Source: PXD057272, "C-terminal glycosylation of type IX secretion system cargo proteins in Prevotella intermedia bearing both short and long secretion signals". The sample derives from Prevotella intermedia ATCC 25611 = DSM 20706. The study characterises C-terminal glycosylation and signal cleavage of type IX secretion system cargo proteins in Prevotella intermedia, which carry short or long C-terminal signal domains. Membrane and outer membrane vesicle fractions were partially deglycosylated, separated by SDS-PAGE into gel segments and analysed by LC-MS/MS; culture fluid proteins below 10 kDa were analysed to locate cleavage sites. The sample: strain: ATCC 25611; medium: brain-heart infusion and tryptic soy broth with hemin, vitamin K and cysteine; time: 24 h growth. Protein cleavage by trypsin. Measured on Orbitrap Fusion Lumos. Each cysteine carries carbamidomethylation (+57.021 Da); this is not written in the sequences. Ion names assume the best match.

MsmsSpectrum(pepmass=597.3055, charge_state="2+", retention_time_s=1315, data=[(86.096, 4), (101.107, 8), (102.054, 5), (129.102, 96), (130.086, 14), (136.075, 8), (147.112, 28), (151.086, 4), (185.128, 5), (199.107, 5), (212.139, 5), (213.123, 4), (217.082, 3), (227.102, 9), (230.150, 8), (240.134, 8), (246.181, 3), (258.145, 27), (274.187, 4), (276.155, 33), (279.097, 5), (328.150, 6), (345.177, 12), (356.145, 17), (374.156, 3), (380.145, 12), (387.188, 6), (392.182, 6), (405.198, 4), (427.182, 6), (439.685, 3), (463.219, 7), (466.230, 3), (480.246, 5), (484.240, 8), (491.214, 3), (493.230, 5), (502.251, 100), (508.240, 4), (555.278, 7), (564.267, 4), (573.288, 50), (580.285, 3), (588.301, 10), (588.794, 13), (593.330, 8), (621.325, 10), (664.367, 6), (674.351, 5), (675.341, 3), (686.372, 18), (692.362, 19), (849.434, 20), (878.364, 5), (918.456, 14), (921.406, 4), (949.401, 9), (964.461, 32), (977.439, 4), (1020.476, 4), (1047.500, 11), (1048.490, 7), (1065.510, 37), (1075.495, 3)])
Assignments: 502.251: y4 | 129.102: y1-H2O | 573.288: y5 | 1065.510: y9 | 276.155: y2 | 964.461: y8 | 147.112: y1 | 258.145: y2-H2O | 849.434: y7 | 692.362: b6 | 686.372: y6 | 356.145: internal PEE | 130.086: y1-NH3 | 918.456: b8 | 588.794: p-NH3^2+ | 345.177: b3 | 380.145: internal TDY | 1047.500: b9 | 588.301: p-H2O^2+ | 621.325: b5 | 227.102: internal PE | 593.330: a5 | 101.107: a1 | 230.150: b2 | 136.075: Y immonium | 484.240: y4-H2O | 463.219: internal DYIA | 1048.490: y9-NH3 | 555.278: y5-H2O | 392.182: internal DYI | 664.367: a6 | 427.182: internal APEE | 387.188: y3-H2O | 328.150: b3-NH3 | 674.351: b6-H2O | 279.097: internal DY | 199.107: internal PE-CO | 212.139: b2-H2O | 102.054: E immonium | 480.246: a4 | 493.230: internal TDYI | 185.128: internal IA | 508.240: b4 | 213.123: b2-NH3 | 405.198: y3 | 86.096: L/I immonium | 491.214: b4-NH3 | 675.341: b6-NH3 | 217.082: internal TD
Best candidate: KTDYIAPEEK 99%
PTMs: none
Formula: C53H84N12O19
Bond coverage: 9 of 9
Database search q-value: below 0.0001